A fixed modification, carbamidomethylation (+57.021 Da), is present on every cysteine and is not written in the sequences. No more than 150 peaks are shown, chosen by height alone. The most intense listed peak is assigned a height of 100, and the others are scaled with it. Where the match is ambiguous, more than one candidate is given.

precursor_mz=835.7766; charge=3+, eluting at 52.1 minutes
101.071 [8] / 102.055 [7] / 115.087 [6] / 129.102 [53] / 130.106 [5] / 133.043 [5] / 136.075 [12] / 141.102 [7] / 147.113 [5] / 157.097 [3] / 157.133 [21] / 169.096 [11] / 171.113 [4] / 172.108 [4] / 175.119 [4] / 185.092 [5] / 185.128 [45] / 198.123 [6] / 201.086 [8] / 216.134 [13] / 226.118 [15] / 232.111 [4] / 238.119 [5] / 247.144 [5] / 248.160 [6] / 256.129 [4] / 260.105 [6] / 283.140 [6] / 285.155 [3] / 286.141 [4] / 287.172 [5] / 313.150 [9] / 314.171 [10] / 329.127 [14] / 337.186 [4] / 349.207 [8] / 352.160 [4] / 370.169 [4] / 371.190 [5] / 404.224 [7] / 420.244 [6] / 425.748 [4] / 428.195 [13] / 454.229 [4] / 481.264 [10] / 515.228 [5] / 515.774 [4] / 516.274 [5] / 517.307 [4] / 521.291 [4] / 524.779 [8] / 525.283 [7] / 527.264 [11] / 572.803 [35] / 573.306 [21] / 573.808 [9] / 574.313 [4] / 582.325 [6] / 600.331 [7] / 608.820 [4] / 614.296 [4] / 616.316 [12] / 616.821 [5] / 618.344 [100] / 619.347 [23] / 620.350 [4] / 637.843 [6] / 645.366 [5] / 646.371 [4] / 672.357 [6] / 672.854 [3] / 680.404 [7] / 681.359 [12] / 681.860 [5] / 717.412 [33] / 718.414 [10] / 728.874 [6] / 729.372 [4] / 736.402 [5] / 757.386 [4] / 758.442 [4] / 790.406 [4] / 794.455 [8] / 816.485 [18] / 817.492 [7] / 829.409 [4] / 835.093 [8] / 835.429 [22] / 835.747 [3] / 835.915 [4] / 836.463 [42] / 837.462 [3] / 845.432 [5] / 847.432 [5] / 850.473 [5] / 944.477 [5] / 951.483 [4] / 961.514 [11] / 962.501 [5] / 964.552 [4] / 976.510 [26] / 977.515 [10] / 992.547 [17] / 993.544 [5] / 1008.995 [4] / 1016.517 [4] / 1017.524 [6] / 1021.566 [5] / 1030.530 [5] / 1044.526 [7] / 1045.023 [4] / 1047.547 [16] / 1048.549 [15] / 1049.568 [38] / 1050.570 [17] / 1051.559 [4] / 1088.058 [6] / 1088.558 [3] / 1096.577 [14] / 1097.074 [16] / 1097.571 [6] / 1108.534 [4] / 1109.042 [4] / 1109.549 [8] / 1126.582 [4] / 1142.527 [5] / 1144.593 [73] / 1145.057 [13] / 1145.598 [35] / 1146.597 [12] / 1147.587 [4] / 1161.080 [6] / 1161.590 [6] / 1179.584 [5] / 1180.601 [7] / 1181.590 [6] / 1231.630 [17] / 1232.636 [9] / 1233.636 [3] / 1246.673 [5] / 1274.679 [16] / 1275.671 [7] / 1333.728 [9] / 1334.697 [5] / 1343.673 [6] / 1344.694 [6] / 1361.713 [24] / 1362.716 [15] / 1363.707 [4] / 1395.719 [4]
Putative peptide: LAEPLRGGPTGPQSPACVVPTATTK
Confidence in the match: 99%
PTMs: only the fixed ones; Calculated monoisotopic mass: 2504.3057 Da; Precursor mass error: +0.9 ppm; Share of listed intensity explained: 73%; Cleavages seen: 18 of 24; Species: Homo sapiens
Explained peaks: y1 at 147.113, y2 at 248.160, y3 at 349.207, y4 at 420.244, y5 at 521.291, y6 at 618.344, y7 at 717.412, y8 at 816.485, y9 at 976.510, y10 at 1047.547, y11 at 1144.593, y11++ at 572.803, y12 at 1231.630, y12++ at 616.316, y14++ at 728.874, y15++ at 757.386, y22++ at 1096.577, b2 at 185.128, b3 at 314.171, b6 at 680.404, b8 at 794.455, b10 at 992.547, b11 at 1049.568, b13 at 1274.679, b13++ at 637.843, b14 at 1361.713, b14++ at 681.359, y1-H2O at 129.102, y6-H2O at 600.331, y10-NH3 at 1030.530, y11-H2O at 1126.582, y17-H2O++ at 847.432, y22-NH3++ at 1088.058, b14-NH3 at 1344.694, b14-H2O++ at 672.357, a2 at 157.133, a10 at 964.552, int PA-CO at 141.102, int SP-CO at 157.097, int PA at 169.096, int SP at 185.092, int PQ-CO at 198.123, int AE at 201.086, int PQ at 226.118, int CV-CO at 232.111, int GPT-H2O at 238.119, int GPT at 256.129, int CV at 260.105, int GPQ at 283.140, int PQS at 313.150, int PAC at 329.127, int GPQS at 370.169, int PTAT at 371.190, int PACV at 428.195, int PACVV at 527.264, imm Q at 101.071, imm E at 102.055, imm C(cam) at 133.043, y1-H2O 13C at 130.106, y11++ 13C at 573.306, y11++ 13C2 at 573.808, y11++ 13C3 at 574.313, y12++ 13C at 616.821, y6 13C at 619.347, y6 13C2 at 620.350, b14-H2O++ 13C at 672.854, b14++ 13C at 681.860, y7 13C at 718.414, y14++ 13C at 729.372, y8 13C at 817.492, y9 13C at 977.515, b10 13C at 993.544, y10 13C at 1048.549, b11 13C at 1050.570, y22-NH3++ 13C at 1088.558, y22++ 13C at 1097.074, y22++ 13C2 at 1097.571, y11 13C at 1145.598, y11 13C2 at 1146.597, y12 13C at 1232.636, y12 13C2 at 1233.636, b13 13C at 1275.671, b14 13C at 1362.716

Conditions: Organism(s): Homo sapiens. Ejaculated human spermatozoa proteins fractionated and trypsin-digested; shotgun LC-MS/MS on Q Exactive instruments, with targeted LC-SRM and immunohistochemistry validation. Peptides were generated by digestion with trypsin. Method used for fragmentation: HCD.